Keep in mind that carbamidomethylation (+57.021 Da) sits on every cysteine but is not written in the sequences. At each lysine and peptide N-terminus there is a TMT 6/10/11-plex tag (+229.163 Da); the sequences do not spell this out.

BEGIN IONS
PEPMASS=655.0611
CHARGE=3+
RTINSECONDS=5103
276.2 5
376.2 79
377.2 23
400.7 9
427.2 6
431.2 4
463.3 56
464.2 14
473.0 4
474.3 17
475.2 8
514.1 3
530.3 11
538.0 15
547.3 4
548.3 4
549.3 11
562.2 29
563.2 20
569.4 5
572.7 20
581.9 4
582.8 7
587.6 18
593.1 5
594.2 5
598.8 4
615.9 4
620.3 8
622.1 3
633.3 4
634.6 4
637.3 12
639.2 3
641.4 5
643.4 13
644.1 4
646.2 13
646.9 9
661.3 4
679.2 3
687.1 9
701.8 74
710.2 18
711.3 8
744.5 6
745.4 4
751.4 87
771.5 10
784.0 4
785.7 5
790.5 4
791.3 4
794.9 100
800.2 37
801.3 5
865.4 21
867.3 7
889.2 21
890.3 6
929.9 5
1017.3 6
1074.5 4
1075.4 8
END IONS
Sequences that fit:
  IGYFPPGIVEVVSK: 99%
Modifications: only the fixed ones
Calculated mass: 1962.1596 Da
Error: +1.0 ppm
Explained intensity: 61%
Taxon: Homo sapiens
Precursor neutral mass: 1962.161 Da
Interpreted peaks:
mz,ion
376.2,y1
463.3,y2
562.2,y3
661.3,y4
790.5,y5
889.2,y6
530.3,y8++
710.2,b4
1074.5,b8
538.0,b8++
587.6,b9++
701.8,b11++
751.4,b12++
794.9,b13++
377.2,y1 iso1
464.2,y2 iso1
711.3,b4 iso1
890.3,y6 iso1

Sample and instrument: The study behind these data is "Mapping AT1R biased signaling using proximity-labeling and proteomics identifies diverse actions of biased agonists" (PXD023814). The sample under study is from Homo sapiens. Conditions of this sample: material: cells (streptavidin-enriched proximity-labeled proteins); genotype: doxycycline-inducible AT1R-APEX overexpression; extract: biotin-streptavidin enrichment; method: TMT multiplexed labeling, Orbitrap. The digestion used trypsin. Fragmentation was done with CID. MS2 resolution: low (0.5 m/z tolerance).